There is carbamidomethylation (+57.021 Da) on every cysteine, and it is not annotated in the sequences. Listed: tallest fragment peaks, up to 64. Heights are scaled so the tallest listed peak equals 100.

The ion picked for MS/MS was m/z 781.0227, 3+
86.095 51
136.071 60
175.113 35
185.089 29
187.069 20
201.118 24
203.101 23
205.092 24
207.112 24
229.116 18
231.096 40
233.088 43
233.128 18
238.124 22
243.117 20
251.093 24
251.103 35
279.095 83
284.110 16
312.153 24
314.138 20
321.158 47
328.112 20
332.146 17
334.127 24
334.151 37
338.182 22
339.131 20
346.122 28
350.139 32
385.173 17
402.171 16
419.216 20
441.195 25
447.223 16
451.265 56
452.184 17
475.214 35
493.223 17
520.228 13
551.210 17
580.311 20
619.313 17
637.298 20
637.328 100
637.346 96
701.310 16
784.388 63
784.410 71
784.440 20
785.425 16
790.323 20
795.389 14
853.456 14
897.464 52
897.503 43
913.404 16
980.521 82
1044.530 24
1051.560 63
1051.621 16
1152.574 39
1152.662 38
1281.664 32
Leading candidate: YDLTEDASTETAM[Oxidation]LFGELYR
How sure: 90%
Formula: C102H153N23O38S
Theoretical neutral mass: 2340.0468 Da
Error: -0.2 ppm
Intensity explained: 40%
Precursor neutral mass: 2340.046 Da
Residues whose order the peaks leave open: Y1-D2, L3-T4, E5-A12, M13-L14, Y19-R20
Annotated peaks:
338.18	y2
451.27	y3
580.31	y4
637.33	y5
784.39	y6
1044.53	y8
279.10	b2
493.22	b4
321.16	y2-17
619.31	y5-18
980.52	y8-64
1051.56	y9-64
475.21	b4-18
790.32	b7-18
251.10	a2
328.11	int. TED-18
332.15	int. TET
346.12	int. TED
447.22	int. LFGE
86.10	immonium L/I

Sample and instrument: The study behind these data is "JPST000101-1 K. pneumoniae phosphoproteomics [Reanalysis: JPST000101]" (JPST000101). Organism of origin: Klebsiella pneumoniae. Conditions of this sample: extract: phosphopeptide enrichment. The proteins had been digested by trypsin. The mass spectrometer was TripleTOF 5600.